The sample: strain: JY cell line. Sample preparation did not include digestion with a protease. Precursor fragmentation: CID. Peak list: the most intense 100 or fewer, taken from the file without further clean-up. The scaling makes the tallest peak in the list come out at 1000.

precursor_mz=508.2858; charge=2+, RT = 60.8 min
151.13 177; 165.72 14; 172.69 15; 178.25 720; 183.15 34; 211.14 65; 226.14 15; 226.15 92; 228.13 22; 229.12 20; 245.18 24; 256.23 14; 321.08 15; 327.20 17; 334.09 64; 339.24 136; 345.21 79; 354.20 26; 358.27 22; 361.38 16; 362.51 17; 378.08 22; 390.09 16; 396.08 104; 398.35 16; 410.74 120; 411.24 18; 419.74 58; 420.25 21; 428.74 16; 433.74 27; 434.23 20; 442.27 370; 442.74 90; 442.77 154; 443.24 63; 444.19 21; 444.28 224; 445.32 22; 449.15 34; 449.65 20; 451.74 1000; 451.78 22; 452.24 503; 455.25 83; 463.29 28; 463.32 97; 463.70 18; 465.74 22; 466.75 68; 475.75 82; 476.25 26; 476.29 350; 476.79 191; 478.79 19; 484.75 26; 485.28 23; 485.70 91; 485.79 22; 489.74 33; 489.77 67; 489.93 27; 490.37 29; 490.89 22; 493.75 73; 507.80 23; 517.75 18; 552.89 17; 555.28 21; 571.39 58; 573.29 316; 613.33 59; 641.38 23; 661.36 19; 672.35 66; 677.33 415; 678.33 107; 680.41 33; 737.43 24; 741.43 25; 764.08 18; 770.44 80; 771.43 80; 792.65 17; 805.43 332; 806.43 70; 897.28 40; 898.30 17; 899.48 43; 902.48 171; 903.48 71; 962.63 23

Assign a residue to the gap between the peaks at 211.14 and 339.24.
For a gap of 128.10, the match is lysine (K), with residue mass 128.09.

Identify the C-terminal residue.
Leucine or isoleucine (L/I)

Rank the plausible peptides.
LPKPPFGM[+15.9949]L, 0.99

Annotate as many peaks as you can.
mz,ion
677.33,y6
805.43,y7
902.48,y8
451.74,y8(2+)
211.14,b2
339.24,b3
680.41,b6
737.43,b7
442.74,b8(2+)
613.33,y6-CH4SO
741.43,y7-CH4SO
419.74,y8-CH4SO(2+)
434.23,b8-NH3(2+)
183.15,a2
476.29,parent-CH4SO(2+)
420.25,y8-CH4SO(2+) 13C
443.24,b8(2+) 13C
452.24,y8(2+) 13C
476.79,parent-CH4SO(2+) 13C
678.33,y6 13C
806.43,y7 13C
903.48,y8 13C

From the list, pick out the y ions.
y6, y7 and y8.